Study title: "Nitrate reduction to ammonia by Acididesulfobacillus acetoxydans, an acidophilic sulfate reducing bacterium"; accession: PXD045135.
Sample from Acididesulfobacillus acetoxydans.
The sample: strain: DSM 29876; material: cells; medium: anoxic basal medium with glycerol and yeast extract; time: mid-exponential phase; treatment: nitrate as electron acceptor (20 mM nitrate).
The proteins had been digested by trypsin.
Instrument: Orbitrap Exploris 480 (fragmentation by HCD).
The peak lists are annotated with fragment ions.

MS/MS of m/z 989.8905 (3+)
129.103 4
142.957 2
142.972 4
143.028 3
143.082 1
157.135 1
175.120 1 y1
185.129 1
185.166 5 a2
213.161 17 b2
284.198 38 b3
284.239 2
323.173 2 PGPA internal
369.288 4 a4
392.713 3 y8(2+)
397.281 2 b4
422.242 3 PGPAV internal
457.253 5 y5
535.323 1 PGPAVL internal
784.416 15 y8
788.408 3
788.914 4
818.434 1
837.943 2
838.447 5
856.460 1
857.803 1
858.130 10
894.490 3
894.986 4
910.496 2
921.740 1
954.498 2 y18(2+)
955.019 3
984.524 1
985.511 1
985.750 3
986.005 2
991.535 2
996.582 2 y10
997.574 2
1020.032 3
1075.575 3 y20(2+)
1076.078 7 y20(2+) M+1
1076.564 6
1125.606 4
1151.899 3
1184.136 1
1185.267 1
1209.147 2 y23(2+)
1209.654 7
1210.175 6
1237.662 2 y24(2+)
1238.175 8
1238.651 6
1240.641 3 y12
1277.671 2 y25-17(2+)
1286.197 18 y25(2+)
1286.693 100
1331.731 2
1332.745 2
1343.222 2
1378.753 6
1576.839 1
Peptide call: VLALPGPAVLEVRIPSDEDVLPMVPGGAR (0.90)
Mods: none
Molecular formula: C133H223N35O39S
Mass error: +7.9 ppm
Explained intensity: 38%
Backbone bonds with an ion: 12 of 28
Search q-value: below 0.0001
Species: Acididesulfobacillus acetoxydans
Order not fixed by the main ion series: V1-L2, P7-V9, L10-E11, V12-D17, E18-D19, V20-L21, P22-V24, P25-A28